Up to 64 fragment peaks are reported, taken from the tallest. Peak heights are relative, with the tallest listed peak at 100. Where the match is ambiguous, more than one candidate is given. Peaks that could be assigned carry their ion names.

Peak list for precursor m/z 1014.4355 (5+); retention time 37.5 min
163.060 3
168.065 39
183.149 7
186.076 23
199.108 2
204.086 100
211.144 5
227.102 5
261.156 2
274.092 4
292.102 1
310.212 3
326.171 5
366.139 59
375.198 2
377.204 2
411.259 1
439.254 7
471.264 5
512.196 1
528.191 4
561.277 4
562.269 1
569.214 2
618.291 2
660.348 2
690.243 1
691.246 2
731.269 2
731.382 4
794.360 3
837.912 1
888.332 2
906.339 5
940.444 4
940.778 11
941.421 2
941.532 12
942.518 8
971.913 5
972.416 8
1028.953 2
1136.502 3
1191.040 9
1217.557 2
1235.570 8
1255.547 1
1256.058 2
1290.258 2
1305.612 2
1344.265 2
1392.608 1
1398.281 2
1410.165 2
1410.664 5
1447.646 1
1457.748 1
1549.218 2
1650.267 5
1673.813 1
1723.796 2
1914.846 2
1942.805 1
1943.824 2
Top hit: no reliable match
Measured neutral mass: 5067.141 Da

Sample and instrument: The enzyme used for digestion was trypsin. Tandem mass spectra were obtained by HCD.